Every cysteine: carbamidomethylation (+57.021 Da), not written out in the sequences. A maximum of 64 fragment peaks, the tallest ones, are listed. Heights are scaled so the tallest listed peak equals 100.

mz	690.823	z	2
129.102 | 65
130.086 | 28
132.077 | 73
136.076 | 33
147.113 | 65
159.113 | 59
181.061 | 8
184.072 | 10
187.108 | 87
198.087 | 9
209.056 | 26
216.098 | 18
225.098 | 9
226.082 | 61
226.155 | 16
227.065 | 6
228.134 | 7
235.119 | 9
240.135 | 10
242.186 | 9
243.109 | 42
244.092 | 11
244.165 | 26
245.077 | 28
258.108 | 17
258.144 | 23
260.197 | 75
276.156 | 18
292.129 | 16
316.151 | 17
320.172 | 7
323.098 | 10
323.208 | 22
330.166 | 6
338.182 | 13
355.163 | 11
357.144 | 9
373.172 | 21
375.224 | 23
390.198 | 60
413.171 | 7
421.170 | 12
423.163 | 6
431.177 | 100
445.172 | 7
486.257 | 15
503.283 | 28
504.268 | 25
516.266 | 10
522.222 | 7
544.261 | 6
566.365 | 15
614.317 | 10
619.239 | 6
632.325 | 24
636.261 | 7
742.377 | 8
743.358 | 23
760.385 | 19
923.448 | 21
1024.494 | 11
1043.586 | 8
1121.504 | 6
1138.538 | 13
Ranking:
  NQNTYQEINEK (99%)
Modifications: none | Formula: C57H89N17O23 | Bonds covered: 9 of 10 | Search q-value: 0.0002 | Residues the ladder does not order: N1-Q2
Ion assignments: y1 +K 147.113 | y2 +E 276.156 | y3 +N 390.198 | y4 +I 503.283 | y5 +E 632.325 | y6 +Q 760.385 | y7 +Y 923.448 | y8 +T 1024.494 | y9 +N 1138.538 | b2 +NQ 243.109 | y1-H2O 129.102 | y1-NH3 130.086 | y2-H2O 258.144 | y3-NH3 373.172 | y4-NH3 486.257 | y5-H2O 614.317 | y6-H2O 742.377 | y6-NH3 743.358 | y9-NH3 1121.504 | b2-H2O 225.098 | b2-NH3 226.082 | int YQE 421.170 | int TYQE 522.222 | Imm-Y 136.076

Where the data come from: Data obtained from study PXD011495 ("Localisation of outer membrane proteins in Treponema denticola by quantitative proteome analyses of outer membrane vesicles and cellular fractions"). Sample: Treponema denticola ATCC 35405. Conditions of this sample: strain: ATCC 35405. Cleavage enzyme: trypsin. Which instrument? Q Exactive.